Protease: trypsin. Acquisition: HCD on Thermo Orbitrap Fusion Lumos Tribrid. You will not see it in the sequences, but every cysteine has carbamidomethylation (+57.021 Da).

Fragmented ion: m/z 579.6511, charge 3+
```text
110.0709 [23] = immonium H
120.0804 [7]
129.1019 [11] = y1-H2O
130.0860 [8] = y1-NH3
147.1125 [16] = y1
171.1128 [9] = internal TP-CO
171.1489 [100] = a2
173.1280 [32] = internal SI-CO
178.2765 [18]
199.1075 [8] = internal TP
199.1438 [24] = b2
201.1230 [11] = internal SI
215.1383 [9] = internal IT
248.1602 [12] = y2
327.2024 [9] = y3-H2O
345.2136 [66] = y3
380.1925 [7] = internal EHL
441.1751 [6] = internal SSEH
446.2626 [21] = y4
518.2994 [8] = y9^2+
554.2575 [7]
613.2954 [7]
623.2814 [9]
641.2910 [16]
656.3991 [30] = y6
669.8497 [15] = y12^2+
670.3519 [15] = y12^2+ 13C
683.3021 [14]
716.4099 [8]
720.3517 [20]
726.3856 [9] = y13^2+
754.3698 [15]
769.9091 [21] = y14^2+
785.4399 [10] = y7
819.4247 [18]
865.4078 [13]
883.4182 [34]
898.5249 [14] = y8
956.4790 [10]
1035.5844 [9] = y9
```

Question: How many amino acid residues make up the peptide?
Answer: Number of residues: 16.

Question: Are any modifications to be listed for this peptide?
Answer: None.

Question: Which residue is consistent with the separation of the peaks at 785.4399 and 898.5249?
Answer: That is a gap of 113.0850, so it matches leucine or isoleucine (L/I) (residue mass 113.0841).

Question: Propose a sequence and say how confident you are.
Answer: VVSISSEHLEPITPTK
Match probability: 99%
Probable co-eluting peptide: IEVHQEEVVAEVHVSTVEER, charge 4, m/z 580.29; its peaks: 720.35: y6, 819.42: y7, 865.41: b7, 956.48: y8